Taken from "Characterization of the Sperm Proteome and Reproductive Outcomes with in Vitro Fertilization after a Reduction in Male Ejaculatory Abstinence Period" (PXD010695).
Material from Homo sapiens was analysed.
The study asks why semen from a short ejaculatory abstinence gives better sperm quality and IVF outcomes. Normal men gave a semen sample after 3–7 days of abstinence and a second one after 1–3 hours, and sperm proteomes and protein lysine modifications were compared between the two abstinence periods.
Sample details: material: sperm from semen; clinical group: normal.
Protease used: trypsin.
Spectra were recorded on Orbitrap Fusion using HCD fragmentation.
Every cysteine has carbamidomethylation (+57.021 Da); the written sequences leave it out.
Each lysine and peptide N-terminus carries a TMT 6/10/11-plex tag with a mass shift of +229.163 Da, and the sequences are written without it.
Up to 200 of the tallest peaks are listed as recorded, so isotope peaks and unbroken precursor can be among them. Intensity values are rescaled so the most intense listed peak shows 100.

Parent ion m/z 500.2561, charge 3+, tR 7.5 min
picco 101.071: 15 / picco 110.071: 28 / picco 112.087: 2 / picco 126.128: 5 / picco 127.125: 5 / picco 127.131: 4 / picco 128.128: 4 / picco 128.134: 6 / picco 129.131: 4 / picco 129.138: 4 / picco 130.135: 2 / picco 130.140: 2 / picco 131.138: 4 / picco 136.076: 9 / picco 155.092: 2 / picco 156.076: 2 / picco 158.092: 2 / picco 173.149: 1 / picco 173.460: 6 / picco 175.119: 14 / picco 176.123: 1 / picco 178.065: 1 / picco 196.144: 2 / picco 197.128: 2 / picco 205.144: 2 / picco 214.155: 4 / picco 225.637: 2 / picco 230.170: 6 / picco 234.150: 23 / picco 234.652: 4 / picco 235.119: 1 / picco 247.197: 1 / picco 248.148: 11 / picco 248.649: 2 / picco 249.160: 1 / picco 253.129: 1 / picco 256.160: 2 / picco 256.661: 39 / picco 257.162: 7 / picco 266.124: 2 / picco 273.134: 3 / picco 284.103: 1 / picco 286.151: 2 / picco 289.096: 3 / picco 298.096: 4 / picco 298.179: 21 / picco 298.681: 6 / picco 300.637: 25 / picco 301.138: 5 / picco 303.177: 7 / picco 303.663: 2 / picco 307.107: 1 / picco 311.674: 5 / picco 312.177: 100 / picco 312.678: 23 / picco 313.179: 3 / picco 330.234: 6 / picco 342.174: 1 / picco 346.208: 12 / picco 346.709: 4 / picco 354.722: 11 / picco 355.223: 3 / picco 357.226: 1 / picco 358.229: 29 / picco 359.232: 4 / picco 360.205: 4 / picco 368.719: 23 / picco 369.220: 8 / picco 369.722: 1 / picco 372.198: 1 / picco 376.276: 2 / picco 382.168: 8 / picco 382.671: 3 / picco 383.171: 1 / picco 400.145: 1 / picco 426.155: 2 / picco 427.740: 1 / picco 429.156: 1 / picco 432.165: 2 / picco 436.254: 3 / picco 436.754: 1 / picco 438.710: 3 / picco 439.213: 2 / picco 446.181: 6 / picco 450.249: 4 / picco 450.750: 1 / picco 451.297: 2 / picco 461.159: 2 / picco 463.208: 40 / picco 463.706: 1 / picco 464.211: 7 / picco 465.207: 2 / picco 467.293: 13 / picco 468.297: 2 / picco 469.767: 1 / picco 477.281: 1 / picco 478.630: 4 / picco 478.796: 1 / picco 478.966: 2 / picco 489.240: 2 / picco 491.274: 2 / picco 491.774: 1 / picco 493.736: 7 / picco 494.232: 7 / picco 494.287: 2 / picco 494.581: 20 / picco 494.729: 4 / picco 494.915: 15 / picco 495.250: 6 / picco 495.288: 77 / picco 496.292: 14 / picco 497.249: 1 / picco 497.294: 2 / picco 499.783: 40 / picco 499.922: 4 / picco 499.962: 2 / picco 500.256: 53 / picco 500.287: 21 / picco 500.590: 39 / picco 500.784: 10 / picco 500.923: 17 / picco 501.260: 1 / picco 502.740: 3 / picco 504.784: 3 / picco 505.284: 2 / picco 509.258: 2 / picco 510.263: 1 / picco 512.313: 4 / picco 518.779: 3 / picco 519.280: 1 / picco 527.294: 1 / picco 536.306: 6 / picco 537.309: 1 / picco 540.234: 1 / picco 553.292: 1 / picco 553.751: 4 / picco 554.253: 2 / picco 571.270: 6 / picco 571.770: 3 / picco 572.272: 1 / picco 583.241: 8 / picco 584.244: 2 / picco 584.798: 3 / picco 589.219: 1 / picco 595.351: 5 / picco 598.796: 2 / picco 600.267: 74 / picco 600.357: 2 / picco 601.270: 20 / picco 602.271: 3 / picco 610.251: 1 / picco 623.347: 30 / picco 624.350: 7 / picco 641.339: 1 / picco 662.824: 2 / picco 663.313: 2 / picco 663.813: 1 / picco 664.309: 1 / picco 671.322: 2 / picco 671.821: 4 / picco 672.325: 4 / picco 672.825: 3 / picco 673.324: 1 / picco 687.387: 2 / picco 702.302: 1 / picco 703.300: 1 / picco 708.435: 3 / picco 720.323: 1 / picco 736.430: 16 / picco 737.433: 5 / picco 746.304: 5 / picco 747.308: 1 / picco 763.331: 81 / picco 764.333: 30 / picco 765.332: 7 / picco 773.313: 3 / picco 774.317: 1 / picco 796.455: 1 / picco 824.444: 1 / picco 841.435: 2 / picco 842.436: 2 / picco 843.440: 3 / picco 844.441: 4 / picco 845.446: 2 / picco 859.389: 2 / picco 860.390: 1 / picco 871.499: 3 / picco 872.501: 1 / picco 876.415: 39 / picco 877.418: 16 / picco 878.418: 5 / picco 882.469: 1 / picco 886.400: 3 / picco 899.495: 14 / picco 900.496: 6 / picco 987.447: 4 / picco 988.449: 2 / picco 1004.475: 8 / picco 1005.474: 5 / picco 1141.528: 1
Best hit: QHQLYHCQR, probability 99%
Mods: only the fixed ones; Elemental formula: C61[13C]4H100N21[15N]O17S; Monoisotopic mass: 1497.7462 Da; Precursor mass error: +0.2 ppm; Explained intensity: 75%; Cleavages seen: 8 of 8; Source protein: Ciliary microtubule inner protein 2A (CIMIP2A, Q6J272); Residues: 172-180; Organism: Homo sapiens; Neutral mass: 1497.746 Da; Order not shown by the fragments: none
Identified fragments: 101.071 is Q immonium, 110.071 is H immonium, 112.087 is R-NH3 immonium, 126.128 is reporter, 127.125 is reporter, 127.131 is reporter, 128.128 is reporter, 128.134 is reporter, 129.131 is reporter, 129.138 is reporter, 130.135 is reporter, 130.140 is reporter, 131.138 is reporter, 136.076 is Y immonium, 158.092 is y1-NH3, 175.119 is y1, 176.123 is y1 M+1, 230.170 is intact tag, 248.148 is b2++, 248.649 is b2++ M+1, 266.124 is internal-HQ, 286.151 is y2-NH3, 289.096 is internal-CQ, 298.096 is internal-HC, 300.637 is y4++, 301.138 is y4++ M+1, 303.177 is y2, 303.663 is b3-NH3++, 312.177 is b3++, 312.678 is b3++ M+1, 313.179 is b3++ M+2, 330.234 is a1, 358.229 is b1, 359.232 is b1 M+1, 360.205 is b4-NH3++, 368.719 is b4++, 369.220 is b4++ M+1, 369.722 is b4++ M+2, 382.168 is y5++, 382.671 is y5++ M+1, 383.171 is y5++ M+2, 426.155 is internal-HCQ, 438.710 is y6++, 439.213 is y6++ M+1, 446.181 is y3-NH3, 450.249 is b5++, 450.750 is b5++ M+1, 461.159 is internal-YHC, 463.208 is y3, 464.211 is y3 M+1, 467.293 is a2, 468.297 is a2 M+1, 477.281 is b2-H2O, 494.581 is precursor-NH3+++, 494.915 is precursor-NH3+++ M+1, 495.250 is precursor-NH3+++ M+2, 495.288 is b2, 496.292 is b2 M+1, 497.294 is b2 M+2, 500.256 is precursor+++, 500.590 is precursor+++ M+1, 500.923 is precursor+++ M+2, 501.260 is precursor+++ M+3, 502.740 is y7++, 518.779 is b6++, 519.280 is b6++ M+1, 571.270 is y8++, 571.770 is y8++ M+1, 572.272 is y8++ M+2, 583.241 is y4-NH3, 584.244 is y4-NH3 M+1, 589.219 is internal-YHCQ, 595.351 is a3, 598.796 is b7++, 600.267 is y4, 601.270 is y4 M+1, 602.271 is y4 M+2, 623.347 is b3, 624.350 is b3 M+1, 662.824 is b8++, 708.435 is a4, 736.430 is b4, 737.433 is b4 M+1, 746.304 is y5-NH3, 747.308 is y5-NH3 M+1, 763.331 is y5, 764.333 is y5 M+1, 765.332 is y5 M+2, 859.389 is y6-NH3, 860.390 is y6-NH3 M+1, 871.499 is a5, 872.501 is a5 M+1, 876.415 is y6, 877.418 is y6 M+1, 878.418 is y6 M+2, 882.469 is b5-NH3, 899.495 is b5, 900.496 is b5 M+1, 987.447 is y7-NH3, 988.449 is y7-NH3 M+1, 1004.475 is y7, 1005.474 is y7 M+1, 1141.528 is y8